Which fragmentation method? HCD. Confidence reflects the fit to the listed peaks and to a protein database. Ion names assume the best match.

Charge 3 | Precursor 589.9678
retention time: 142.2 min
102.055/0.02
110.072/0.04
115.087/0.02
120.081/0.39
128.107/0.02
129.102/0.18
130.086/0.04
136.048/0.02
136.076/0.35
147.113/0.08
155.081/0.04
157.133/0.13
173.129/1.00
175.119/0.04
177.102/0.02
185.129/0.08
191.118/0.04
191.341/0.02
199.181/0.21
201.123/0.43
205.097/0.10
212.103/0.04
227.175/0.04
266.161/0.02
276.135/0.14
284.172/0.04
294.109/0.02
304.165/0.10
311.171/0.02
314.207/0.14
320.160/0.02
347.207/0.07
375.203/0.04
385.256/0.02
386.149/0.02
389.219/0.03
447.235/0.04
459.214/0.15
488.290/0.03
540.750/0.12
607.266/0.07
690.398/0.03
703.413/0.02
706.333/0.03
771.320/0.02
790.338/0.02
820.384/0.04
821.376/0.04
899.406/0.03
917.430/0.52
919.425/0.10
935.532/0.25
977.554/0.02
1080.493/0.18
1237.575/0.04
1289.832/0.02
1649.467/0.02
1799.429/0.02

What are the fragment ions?
y1 +K	147.113
y2 +H	284.172
y3 +Y	447.235
y4 +C[+57.0215]	607.266
y5 +V	706.333
y6 +N	820.384
y7 +P	917.430
y7 2+	459.214
y8 +Y	1080.493
y8 2+	540.750
b2 +SL	201.123
b3 +L	314.207
y1-H2O	129.102
y1-NH3	130.086
y2-H2O	266.161
a2	173.129
int. LA-CO	157.133
int. FG-CO	177.102
int. LA	185.129
int. LL-CO	199.181
int. FG	205.097
int. PN	212.103
int. LL	227.175
int. AFG	276.135
int. FGV	304.165
int. PNV	311.171
int. GVY	320.160
int. AFGV	375.203
int. LAFG	389.219
int. PNVC[+57.0215]YH	771.320
imm H	110.072
imm F	120.081
imm Y	136.076

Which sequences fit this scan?
SLLAFGVYPNVC[+57.0215]YHK (99%)

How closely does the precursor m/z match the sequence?
The error is +0.1 ppm relative to the theoretical m/z of 589.9677.